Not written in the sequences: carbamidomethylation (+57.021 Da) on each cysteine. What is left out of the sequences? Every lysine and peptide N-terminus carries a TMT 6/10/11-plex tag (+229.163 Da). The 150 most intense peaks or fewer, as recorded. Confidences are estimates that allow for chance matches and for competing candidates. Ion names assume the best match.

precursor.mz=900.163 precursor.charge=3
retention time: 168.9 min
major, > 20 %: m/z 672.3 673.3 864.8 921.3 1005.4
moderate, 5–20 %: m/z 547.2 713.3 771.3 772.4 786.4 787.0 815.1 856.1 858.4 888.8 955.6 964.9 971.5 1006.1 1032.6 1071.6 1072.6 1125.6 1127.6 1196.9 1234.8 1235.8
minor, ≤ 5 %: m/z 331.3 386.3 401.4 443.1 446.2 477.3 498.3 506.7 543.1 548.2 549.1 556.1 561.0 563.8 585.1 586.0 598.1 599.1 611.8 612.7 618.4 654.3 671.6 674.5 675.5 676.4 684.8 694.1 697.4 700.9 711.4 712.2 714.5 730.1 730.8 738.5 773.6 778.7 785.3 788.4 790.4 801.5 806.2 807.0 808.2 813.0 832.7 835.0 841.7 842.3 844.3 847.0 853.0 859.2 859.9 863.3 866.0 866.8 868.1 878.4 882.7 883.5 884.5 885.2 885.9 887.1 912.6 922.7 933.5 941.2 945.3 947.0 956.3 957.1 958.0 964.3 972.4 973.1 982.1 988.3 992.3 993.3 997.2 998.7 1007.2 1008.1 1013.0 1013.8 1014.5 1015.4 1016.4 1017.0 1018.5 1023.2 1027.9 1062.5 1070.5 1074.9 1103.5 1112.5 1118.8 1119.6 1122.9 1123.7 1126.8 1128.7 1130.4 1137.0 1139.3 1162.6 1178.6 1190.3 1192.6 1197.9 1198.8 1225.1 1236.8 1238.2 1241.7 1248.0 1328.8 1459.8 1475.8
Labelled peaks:
771.3,y7
858.4,y8 +S
971.5,y9 +L
1070.5,y10 +V
1127.6,y11 +G
884.5,b7
1125.6,b9 +QL
713.3,b12 2+ +ANN
786.4,b13 2+ +F
815.1,b14 2+ +G
864.8,b15 2+ +V
921.3,b16 2+ +L
672.3,b5 or y6
955.6,b17-H2O 2+ or y18-H2O 2+
964.9,y18 2+ or b17 2+
1005.4,b18-H2O 2+ or y19-H2O 2+
859.2,y8 M+1
972.4,y9 M+1
1128.7,y11 M+1
Sequences that fit:
- AVSNAVLQLANNFGVLSVPEDVGR | 0.90
Modified residues: only the fixed ones
Chemical formula: C116[13C]4H197N32[15N]O37
Monoisotopic mass: 2697.4653 Da
Share of listed intensity explained: 50%
Bond coverage: 8 of 23
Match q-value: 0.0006
Protein: Myb-like domain-containing protein (PAPYR_1903, A0ABQ8UVJ3)
Measured neutral mass: 2697.467 Da

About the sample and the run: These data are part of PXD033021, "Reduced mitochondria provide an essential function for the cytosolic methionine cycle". Taxon: Paratrimastix pyriformis. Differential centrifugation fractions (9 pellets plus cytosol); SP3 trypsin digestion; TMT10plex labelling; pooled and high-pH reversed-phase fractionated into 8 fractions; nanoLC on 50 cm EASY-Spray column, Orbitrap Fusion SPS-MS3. Experimental condition: material: cells; tmt channels: differential centrifugation subcellular fractions (LOPIT). Digest: trypsin. Fragmentation: CID; instrument: Orbitrap Fusion. Fragments were measured at unit resolution, so match them within 0.5 m/z.